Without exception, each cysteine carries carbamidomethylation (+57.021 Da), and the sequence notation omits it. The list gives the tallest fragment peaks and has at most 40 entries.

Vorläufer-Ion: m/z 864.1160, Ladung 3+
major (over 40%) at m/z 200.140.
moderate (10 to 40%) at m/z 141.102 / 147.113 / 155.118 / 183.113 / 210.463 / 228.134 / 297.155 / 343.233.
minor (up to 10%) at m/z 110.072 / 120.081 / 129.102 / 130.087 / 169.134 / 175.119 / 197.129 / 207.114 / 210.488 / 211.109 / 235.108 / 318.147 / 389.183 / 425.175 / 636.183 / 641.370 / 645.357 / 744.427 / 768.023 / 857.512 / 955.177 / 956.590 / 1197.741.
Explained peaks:
- y1 +K, 147.113
- y3 +PV, 343.233
- y7, 645.357
- y8 +V, 744.427
- y9 +I, 857.512
- y10 +V, 956.590
- b2 +NI, 228.134
- y1-H2O, 129.102
- y1-NH3, 130.087
- b2-NH3, 211.109
- b3-H2O, 297.155
- a2, 200.140
- PV-CO internal, 169.134
- PV internal, 197.129
- SF-CO internal, 207.114
- SF internal, 235.108
- imm(H), 110.072
- imm(F), 120.081
Top candidate: NISFTAPYM[Oxidation]TNHQIVIVGASSPVK
Conf.: fairly high, 90%
Other candidates: none close
Modified residues: oxidation on M9
Elemental formula: C116H184N30O35S
Calculated monoisotopic mass: 2589.3261 Da
Error: +0.0 ppm
Intensity explained: 69%
Bonds covered: 7 of 23
From protein: ABC-type transporter, periplasmic component: PAAT family (H16_A3310, Q0K6J2)
Location: 110-133
Taxon: Cupriavidus necator
Stretches of unproven order: N1-I2, S3-I14, G18-S21, P22-V23

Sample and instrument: The origin of the sample is Cupriavidus necator H16. Sample details: strain: Re2058/pCB113 (derived from H16); material: promoter pull-down eluate from crude protein extract; medium: mineral salts medium with canola oil and urea; treatment: promoter DNA pull-down. The protein sample was treated with trypsin for digestion. MS used: Q Exactive HF. Fragment peaks have been charge-reduced to 1+ wherever their charge could be determined.